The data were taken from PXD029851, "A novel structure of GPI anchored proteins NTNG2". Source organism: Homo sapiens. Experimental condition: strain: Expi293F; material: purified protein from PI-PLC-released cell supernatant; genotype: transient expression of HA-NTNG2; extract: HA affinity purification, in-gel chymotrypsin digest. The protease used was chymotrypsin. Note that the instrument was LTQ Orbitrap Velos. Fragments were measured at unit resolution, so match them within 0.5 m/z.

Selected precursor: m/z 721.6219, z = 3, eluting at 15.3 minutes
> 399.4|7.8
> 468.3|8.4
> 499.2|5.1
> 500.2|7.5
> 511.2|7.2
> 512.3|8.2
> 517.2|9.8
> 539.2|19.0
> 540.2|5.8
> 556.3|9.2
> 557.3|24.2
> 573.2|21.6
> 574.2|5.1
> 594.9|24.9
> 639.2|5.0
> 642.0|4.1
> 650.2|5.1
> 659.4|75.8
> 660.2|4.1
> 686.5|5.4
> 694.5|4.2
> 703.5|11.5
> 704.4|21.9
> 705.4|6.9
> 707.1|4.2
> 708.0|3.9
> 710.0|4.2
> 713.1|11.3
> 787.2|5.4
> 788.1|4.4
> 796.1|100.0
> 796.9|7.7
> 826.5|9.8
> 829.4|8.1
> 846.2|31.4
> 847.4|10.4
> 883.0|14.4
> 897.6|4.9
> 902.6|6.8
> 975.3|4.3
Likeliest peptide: DDENVC(cam)IEC(cam)NC(cam)NQIGSVH
Assignment confidence: 0.90
Molecular formula: C83H131N27O35S3
Monoisotopic mass: 2161.8463 Da
Precursor error: -1.1 ppm
Explained intensity: 61%
Species: Homo sapiens
Precursor neutral mass: 2161.844 Da
Specificity: one end was not made by the enzyme
Residues whose order the peaks leave open: D1-V5, C6-I7, C9-Q13, G15-H18
Fragment assignments:
> 399.4|7.8 = y4
> 468.3|8.4 = ?
> 499.2|5.1 = ?
> 500.2|7.5 = ?
> 511.2|7.2 = ?
> 512.3|8.2 = y5
> 517.2|9.8 = ?
> 539.2|19.0 = ?
> 540.2|5.8 = ?
> 556.3|9.2 = b5-NH3
> 557.3|24.2 = ?
> 573.2|21.6 = b5
> 574.2|5.1 = b5 M+1
> 594.9|24.9 = y10²⁺
> 639.2|5.0 = ?
> 642.0|4.1 = ?
> 650.2|5.1 = ?
> 659.4|75.8 = y11²⁺
> 660.2|4.1 = ?
> 686.5|5.4 = ?
> 694.5|4.2 = ?
> 703.5|11.5 = ?
> 704.4|21.9 = ?
> 705.4|6.9 = ?
> 707.1|4.2 = ?
> 708.0|3.9 = ?
> 710.0|4.2 = ?
> 713.1|11.3 = ?
> 787.2|5.4 = ?
> 788.1|4.4 = ?
> 796.1|100.0 = y13²⁺
> 796.9|7.7 = ?
> 826.5|9.8 = b13²⁺
> 829.4|8.1 = b7-NH3
> 846.2|31.4 = b7
> 847.4|10.4 = b7 M+1
> 883.0|14.4 = b14²⁺
> 897.6|4.9 = ?
> 902.6|6.8 = ?
> 975.3|4.3 = b8